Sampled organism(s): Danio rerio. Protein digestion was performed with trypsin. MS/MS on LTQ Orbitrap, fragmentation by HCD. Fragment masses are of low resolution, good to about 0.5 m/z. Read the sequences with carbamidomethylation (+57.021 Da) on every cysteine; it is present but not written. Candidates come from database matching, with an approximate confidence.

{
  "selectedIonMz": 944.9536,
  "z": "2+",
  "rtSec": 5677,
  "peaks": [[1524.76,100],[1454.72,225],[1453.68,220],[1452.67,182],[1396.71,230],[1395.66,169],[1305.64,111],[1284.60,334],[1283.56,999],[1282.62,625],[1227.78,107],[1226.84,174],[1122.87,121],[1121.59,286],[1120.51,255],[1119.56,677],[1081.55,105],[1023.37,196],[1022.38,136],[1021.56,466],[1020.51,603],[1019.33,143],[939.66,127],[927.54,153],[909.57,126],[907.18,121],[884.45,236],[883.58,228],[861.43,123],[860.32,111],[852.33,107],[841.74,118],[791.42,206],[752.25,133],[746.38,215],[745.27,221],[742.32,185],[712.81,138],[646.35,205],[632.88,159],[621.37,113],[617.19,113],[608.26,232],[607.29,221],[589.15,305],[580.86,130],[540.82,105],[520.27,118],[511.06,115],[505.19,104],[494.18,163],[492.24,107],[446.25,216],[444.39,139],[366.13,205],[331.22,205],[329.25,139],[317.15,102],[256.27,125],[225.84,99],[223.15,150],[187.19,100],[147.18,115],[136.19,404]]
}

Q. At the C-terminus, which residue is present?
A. It is lysine (K).

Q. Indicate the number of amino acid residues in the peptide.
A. Its length is 17 residues.

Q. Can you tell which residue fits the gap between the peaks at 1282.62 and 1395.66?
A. gap=113.04; residue=leucine or isoleucine (L/I); residue mass=113.08

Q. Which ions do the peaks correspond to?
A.
m/z 147.18: y1 +K
m/z 317.15: y3 +GI
m/z 446.25: y4 +E
m/z 646.35: y6 +SI
m/z 860.32: y8 +DV
m/z 1020.51: y9 +C
m/z 1119.56: y10 +V
m/z 1282.62: y11 +Y
m/z 1395.66: y12 +L
m/z 1452.67: y13 +G
m/z 366.13: b3 +YSD
m/z 494.18: b5 +AG
m/z 607.29: b6 +L
m/z 589.15: b6-H2O
m/z 752.25: b7-H2O
m/z 223.15: a2
m/z 742.32: a7
m/z 1021.56: y9 iso1
m/z 1120.51: y10 iso1

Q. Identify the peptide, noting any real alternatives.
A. YSDAGLYVCDVSIEGIK
Match confidence: secure

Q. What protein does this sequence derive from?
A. CD166 antigen homolog A (alcama, Q90460), residues 377 to 393.

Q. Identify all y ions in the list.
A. y1, y3, y4, y6, y8, y9, y10, y11, y12 and y13.

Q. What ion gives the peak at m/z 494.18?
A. m/z 494.18 is b5: the first 5 residues (YSDAG), charge 1+.

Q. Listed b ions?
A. b3, b5 and b6.